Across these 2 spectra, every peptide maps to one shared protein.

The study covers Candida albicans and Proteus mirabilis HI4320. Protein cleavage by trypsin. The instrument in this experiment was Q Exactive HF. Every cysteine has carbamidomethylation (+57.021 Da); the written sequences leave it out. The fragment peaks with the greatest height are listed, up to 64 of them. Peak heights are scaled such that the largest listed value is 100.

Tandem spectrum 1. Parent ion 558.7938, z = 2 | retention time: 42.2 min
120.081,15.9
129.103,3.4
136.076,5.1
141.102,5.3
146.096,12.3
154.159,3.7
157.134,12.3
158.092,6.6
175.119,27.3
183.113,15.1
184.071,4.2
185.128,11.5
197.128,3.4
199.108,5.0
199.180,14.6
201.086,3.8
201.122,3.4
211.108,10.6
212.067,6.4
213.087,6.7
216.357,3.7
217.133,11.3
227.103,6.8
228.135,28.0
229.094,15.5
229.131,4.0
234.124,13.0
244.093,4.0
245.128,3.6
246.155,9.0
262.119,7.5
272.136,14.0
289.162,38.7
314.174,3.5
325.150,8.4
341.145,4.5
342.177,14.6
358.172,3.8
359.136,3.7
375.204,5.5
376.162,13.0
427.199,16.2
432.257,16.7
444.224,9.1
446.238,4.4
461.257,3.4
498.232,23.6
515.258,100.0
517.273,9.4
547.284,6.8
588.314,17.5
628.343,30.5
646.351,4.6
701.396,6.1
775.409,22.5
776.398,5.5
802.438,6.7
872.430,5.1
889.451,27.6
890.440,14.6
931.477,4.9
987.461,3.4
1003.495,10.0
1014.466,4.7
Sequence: INNFIPENR
Conf.: 99%
Interpreted peaks:
- immonium F, 120.081
- y1-NH3, 158.092
- y1, 175.119
- int(PE-CO), 199.108
- b2-NH3, 211.108
- int(PE), 227.103
- b2, 228.135
- int(NN), 229.094
- int(NF-CO), 234.124
- int(EN), 244.093
- int(NF), 262.119
- y2-NH3, 272.136
- y2, 289.162
- b3-NH3, 325.150
- int(PEN), 341.145
- b3, 342.177
- int(NFI), 375.204
- int(NNF), 376.162
- y4-NH3, 498.232
- y4, 515.258
- y5, 628.343
- y6, 775.409
- y7-NH3, 872.430
- y7, 889.451
- y8, 1003.495
Another precursor seems to contribute: LAETLAAAEAR, charge 2, m/z 558.31; its peaks: b2 185.128, y2 246.155, b3 314.174, y4 446.238, y5 517.273, y6 588.314, y7 701.396, y8 802.438

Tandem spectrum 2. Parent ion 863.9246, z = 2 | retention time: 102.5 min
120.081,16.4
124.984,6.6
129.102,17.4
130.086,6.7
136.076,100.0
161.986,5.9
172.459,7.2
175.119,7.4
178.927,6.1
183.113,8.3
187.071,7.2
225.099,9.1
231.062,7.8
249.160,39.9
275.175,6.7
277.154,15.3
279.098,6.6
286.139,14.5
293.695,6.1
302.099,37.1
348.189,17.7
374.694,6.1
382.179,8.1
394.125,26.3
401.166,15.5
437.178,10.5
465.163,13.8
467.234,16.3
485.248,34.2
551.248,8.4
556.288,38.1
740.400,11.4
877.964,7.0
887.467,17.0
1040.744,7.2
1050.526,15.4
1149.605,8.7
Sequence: LYDDAVYFAIAHSNK
Conf.: 99%
Interpreted peaks:
- immonium F, 120.081
- y1-H2O, 129.102
- y1-NH3, 130.086
- immonium Y, 136.076
- int(DA), 187.071
- int(HS), 225.099
- int(DD), 231.062
- a2, 249.160
- b2, 277.154
- int(YD), 279.098
- int(DAV), 286.139
- int(DDA), 302.099
- y3, 348.189
- int(YFA), 382.179
- int(YDD), 394.125
- int(DDAV), 401.166
- int(YDDA), 465.163
- y4-H2O, 467.234
- y4, 485.248
- y5, 556.288
- y7, 740.400
- y8, 887.467
- y9, 1050.526
- y10, 1149.605

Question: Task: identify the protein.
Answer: Lipoprotein (PMIP18, B1VJ51, Proteus mirabilis).

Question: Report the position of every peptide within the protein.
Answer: INNFIPENR (60-68), LYDDAVYFAIAHSNK (69-83).

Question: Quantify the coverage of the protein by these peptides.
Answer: 18% of the protein: 24 of 135 residues.